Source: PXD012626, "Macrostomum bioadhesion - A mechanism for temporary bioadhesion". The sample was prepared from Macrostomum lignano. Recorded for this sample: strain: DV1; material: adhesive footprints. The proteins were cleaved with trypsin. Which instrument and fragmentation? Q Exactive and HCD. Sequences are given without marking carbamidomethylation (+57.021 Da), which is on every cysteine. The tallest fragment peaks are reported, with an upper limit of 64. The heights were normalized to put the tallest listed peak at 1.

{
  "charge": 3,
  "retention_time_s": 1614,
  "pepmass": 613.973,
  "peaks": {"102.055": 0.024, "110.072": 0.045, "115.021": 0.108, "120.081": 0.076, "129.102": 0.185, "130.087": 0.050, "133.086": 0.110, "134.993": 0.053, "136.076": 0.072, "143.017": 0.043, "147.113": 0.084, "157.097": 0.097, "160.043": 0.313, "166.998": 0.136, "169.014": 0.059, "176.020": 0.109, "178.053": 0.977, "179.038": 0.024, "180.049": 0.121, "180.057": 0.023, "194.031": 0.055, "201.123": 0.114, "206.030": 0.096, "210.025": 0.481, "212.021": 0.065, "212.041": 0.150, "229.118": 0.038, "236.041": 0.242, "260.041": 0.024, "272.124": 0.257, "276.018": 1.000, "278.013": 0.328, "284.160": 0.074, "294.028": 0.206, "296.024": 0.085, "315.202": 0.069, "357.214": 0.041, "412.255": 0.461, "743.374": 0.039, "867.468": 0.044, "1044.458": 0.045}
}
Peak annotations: 147.113 y1 +K; 315.202 y3 +PA; 412.255 y4 +P; 867.468 y8; 157.097 b2 +VG; 272.124 b3 +D; 130.087 y1-NH3; 201.123 y2-NH3; 129.102 a2
Leading candidate: VGDLDDASSLSPRDPPAK (0.90)
Bonds covered: 6 of 17; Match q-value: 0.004; Observed mass: 1838.897 Da